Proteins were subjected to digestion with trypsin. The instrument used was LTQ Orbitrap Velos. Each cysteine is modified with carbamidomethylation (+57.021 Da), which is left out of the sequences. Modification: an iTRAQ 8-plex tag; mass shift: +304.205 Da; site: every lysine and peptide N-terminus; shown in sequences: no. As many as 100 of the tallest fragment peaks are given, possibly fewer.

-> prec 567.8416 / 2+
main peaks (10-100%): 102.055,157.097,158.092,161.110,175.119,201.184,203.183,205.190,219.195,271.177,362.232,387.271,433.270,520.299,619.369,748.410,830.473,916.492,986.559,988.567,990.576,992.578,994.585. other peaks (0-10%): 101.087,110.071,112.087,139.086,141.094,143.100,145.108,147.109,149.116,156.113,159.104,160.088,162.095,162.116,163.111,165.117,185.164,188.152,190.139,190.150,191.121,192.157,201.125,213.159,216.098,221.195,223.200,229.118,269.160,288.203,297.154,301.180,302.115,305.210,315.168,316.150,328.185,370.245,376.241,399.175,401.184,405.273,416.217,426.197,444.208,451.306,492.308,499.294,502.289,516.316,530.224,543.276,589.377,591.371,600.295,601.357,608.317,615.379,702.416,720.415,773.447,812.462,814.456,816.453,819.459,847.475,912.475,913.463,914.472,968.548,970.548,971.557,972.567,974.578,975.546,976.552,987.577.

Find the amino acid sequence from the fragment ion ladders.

Charge 2+ and m/z 567.8416 put the neutral mass of the precursor at 1133.669 Da.

y ions in order from the C-terminus, measured from water plus a proton (19.018):
y1 175.119: +156.101 = R
y2 288.203: +113.084 = L/I
y3 387.271: +99.068 = V
y4 516.316: +129.045 = E
y5 615.379: +99.063 = V
y6 702.416: +87.037 = S
y7 773.447: +71.031 = A
Step from the final y ion to the whole peptide (MH+): 361.23 = G with the terminal +304.21

b ladder from the N-terminus, baseline proton = 1.007:
b1 362.232: +361.225 = G with the terminal +304.21
b2 433.270: +71.038 = A
b3 520.299: +87.029 = S
b4 619.369: +99.070 = V
b5 748.410: +129.041 = E
b6 847.475: +99.065 = V
Whole peptide (MH+, less water) minus the last b ion: 269.19 = a gap that fits L/I + R (order open)

The peptide comes out as GASVEVLR, calculated mass 1133.671 Da. The ladders do not distinguish L from I.

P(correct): 0.99
Fragment matches: imm. E (102.06) | imm. R-NH3 (112.09) | y1-NH3 (158.09) | y1 (175.12) | y2-NH3 (271.18) | y2 (288.20) | whole tag (305.21) | internal SVE (316.15) | internal VEV (328.19) | b1 (362.23) | y3-NH3 (370.25) | y3 (387.27) | a2 (405.27) | b2 (433.27) | a3 (492.31) | y4-NH3 (499.29) | b3-H2O (502.29) | y4 (516.32) | b3 (520.30) | a4 (591.37) | b4-H2O (601.36) | y5 (615.38) | b4 (619.37) | y6 (702.42) | a5 (720.42) | b5 (748.41) | y7 (773.45) | b6 (847.48)